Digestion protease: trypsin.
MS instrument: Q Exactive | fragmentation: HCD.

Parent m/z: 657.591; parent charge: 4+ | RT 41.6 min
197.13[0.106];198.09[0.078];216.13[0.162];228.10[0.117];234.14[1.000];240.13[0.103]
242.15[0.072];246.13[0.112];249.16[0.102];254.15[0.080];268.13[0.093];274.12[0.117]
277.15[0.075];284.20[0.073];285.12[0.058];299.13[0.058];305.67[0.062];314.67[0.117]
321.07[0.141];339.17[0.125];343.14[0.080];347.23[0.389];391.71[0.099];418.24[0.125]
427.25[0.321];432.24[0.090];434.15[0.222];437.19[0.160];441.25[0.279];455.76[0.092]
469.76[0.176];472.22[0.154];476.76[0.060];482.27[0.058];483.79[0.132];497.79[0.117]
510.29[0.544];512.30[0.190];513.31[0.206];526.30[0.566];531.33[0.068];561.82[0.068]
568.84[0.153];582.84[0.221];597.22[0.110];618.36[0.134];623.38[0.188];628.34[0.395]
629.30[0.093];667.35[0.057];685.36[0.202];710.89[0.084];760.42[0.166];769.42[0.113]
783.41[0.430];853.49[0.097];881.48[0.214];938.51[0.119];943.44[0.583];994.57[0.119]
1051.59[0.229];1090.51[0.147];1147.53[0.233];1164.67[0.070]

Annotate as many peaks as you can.
y2 +SK 234.14, y3 +I 347.23, y4 +Y 510.29, y5 +I 623.38, y6 +C(cam) 783.41, y7 +C(cam) 943.44, y7++ 472.22, y8 +F 1090.51, y9 +G 1147.53, b4 513.31, b5 +N(deam) 628.34, b5++ 314.67, b6 +G 685.36, b7++ +P 391.71, b8 +V 881.48, b8++ 441.25, b9 +I 994.57, b9++ 497.79, b10 +G 1051.59, b10++ 526.30, b11 +I 1164.67, b11++ 582.84, b12++ +A 618.36, b16++ 769.42, y2-H2O 216.13, b5-H2O++ 305.67, b6-H2O 667.35, b8-H2O++ 432.24, b16-H2O++ 760.42, a8 853.49, internal PV 197.13, internal GIA 242.15, internal C(cam)I-CO 246.13, internal IY-CO 249.16, internal GPV 254.15, internal C(cam)I 274.12, internal IY 277.15, internal IGI 284.20, internal C(cam)C(cam) 321.07, internal C(cam)C(cam)I 434.15, internal C(cam)IY 437.19, internal C(cam)C(cam)IY 597.22

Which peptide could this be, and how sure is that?
RKLDN(deam)GPVIGIASGTGFC(cam)C(cam)IYISK (secure)

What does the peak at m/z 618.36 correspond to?
mz=618.36; ion=b12++; description=the first 12 residues (RKLDNGPVIGIA), charge 2+

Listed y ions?
y2, y3, y4, y5, y6, y7, y8 and y9.

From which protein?
Aspartokinase (Cthe_1375, A3DF78, Acetivibrio thermocellus), residues 291 to 314.

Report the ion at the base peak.
The signal at m/z 234.14 corresponds to y2, namely the last 2 residues (SK), charge 1+.